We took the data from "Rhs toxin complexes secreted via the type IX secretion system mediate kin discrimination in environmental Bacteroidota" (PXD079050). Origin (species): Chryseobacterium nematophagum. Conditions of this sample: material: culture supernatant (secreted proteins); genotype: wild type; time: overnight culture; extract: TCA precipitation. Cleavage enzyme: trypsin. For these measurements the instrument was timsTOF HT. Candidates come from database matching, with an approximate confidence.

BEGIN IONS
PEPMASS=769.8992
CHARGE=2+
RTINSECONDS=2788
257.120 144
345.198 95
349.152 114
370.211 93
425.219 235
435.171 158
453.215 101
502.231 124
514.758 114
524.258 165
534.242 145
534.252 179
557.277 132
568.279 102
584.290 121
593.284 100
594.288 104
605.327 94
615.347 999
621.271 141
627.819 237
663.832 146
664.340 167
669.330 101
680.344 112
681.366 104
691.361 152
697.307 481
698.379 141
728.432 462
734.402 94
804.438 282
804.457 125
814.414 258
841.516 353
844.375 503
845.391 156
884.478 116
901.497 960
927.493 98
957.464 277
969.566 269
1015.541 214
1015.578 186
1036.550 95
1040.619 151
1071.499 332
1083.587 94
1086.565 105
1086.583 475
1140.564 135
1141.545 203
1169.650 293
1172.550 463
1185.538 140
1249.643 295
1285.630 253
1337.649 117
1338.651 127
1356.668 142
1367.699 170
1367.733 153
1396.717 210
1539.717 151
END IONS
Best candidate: AAFYANPLSELSQK (99%)
Modifications: none
Formula: C70H107N17O22
Calculated mass: 1537.7777 Da
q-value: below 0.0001
Peak assignments: 901.497 y8, 1086.583 y10, 1249.643 y11, 804.438 y7, 425.219 a4, 1015.541 y9, 1396.717 y12, 524.258 b5, 691.361 y6, 621.271 b6-NH3, 884.478 y8-NH3, 349.152 int. YAN, 453.215 b4